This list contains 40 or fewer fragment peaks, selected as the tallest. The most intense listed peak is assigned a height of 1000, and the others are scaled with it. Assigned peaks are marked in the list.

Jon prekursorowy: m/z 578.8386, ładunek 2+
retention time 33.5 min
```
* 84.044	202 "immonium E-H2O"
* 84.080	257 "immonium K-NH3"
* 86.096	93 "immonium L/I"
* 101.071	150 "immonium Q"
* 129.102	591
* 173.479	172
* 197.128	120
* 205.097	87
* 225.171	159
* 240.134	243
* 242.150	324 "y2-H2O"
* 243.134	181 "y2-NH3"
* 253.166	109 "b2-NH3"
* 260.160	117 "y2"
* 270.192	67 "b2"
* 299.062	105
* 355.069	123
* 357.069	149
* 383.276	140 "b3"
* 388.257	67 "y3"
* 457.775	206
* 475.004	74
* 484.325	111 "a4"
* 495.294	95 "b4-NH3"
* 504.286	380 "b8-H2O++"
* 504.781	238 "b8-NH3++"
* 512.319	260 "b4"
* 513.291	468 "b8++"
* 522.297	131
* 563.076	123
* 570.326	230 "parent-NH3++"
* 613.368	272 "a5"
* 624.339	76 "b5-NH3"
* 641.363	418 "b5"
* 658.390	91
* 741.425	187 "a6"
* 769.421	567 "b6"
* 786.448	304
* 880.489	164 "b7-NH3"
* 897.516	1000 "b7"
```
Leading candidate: RLIEEQKQI
Chance of being right: 0.99
Runners-up: nothing close
Elemental formula: C50H89N15O16; Theoretical neutral mass: 1155.6612 Da; Share of listed intensity explained: 70%; Backbone bonds with an ion: 7 of 8; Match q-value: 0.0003; Protein match: PX domain-containing protein kinase-like protein (PXK, Q7Z7A4); Species: Homo sapiens; Neutral mass: 1155.663 Da

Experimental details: Sample from Homo sapiens. Sample details: run type: fraction series; strain: SK-N-MC expressing HLA-A*02:01; material: cells; health: Ewing sarcoma; treatment: interferon gamma; dose: 100 IU/mL; time: 24 h; extract: HLA class I peptides (bb7.2 immunoprecipitation); fraction: 3. Which protease was used? None; the peptides were measured undigested. Peptides were fragmented with HCD and the spectra were recorded on Orbitrap Fusion.